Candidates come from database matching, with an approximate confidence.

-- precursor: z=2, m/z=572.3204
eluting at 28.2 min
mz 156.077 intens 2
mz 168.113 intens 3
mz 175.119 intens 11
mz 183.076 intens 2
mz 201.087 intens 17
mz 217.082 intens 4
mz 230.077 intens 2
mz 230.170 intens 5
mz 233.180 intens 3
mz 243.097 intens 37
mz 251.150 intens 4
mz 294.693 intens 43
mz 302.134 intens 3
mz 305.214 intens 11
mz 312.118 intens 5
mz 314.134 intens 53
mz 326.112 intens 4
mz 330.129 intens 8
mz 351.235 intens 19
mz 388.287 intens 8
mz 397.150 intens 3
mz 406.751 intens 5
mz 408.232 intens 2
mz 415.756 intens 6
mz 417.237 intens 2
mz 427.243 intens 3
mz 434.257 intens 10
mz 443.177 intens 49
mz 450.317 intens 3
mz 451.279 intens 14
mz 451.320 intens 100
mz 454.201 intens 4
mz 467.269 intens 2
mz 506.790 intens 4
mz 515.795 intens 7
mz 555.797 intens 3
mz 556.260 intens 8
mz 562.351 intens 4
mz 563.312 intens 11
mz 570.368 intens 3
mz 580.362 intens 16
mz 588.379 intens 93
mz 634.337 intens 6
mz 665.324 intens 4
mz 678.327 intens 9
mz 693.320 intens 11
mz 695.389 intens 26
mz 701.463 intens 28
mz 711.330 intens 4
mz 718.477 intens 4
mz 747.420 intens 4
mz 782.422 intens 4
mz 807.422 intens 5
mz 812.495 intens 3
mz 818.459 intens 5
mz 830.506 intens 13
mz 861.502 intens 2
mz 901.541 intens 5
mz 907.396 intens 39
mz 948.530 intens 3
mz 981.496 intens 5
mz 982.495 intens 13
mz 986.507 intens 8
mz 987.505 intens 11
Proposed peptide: (+42.01)-AEAELHK(+304.21) (confidence 50%) or (+42.01)-AEAEIHK(+304.21) (confidence 50%)
Observed mass: 1142.626 Da
Ion assignments under the best match: internal EA-H2O 183.076 | internal EA 201.087 | b2 243.097 | internal LH 251.150 | intact tag 305.214 | internal EAE-H2O 312.118 | b3 314.134 | internal EAE 330.129 | y4-H2O++ 406.751 | y4++ 415.756 | b4 443.177 | y5++ 451.279 | y1 451.320 | y6-H2O++ 506.790 | y6++ 515.795 | b5 556.260 | precursor-H2O++ 563.312 | y2-H2O 570.368 | y2 588.379 | a6 665.324 | b6 693.320 | y3 701.463 | y4-H2O 812.495 | y4 830.506 | y5 901.541

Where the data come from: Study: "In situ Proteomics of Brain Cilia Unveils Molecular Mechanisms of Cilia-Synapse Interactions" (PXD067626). The material is from Mus musculus. The sample: extract: streptavidin-enriched biotinylated proteins; fraction: fraction 1. Proteins were cut into peptides with trypsin. Fragmentation type: HCD.